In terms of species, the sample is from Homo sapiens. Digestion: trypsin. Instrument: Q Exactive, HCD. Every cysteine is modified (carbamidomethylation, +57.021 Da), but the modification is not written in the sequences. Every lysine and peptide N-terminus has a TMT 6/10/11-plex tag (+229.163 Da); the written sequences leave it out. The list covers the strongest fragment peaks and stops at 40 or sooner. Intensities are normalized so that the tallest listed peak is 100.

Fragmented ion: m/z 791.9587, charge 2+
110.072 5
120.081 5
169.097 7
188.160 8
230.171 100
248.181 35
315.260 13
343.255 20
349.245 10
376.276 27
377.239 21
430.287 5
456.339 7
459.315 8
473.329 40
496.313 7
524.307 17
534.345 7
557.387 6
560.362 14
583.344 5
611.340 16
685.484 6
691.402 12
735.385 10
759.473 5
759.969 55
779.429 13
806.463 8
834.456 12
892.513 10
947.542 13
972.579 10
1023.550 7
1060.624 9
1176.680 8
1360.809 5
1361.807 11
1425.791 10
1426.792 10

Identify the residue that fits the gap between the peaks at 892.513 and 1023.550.
For a gap of 131.037, the match is methionine (M), with residue mass 131.040.

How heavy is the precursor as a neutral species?
The m/z less the proton mass (1.00728), all multiplied by 2, is 1581.903 Da.

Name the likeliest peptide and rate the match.
FFSPAIMSPK
Confidence in the match: confident

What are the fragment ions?
- 376.276: y1
- 473.329: y2
- 560.362: y3
- 691.402: y4
- 972.579: y7
- 377.239: b1
- 524.307: b2
- 611.340: b3
- 779.429: b5
- 892.513: b6
- 1023.550: b7
- 349.245: a1
- 496.313: a2
- 583.344: a3
- 120.081: imm F
- 230.171: intact tag

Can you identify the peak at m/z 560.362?
The m/z 560.362 peak is y3, meaning the last 3 residues (SPK), charge 1+.

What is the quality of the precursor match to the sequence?
The error is +2.1 ppm, given a calculated m/z of 791.9570.

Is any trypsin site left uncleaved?
No.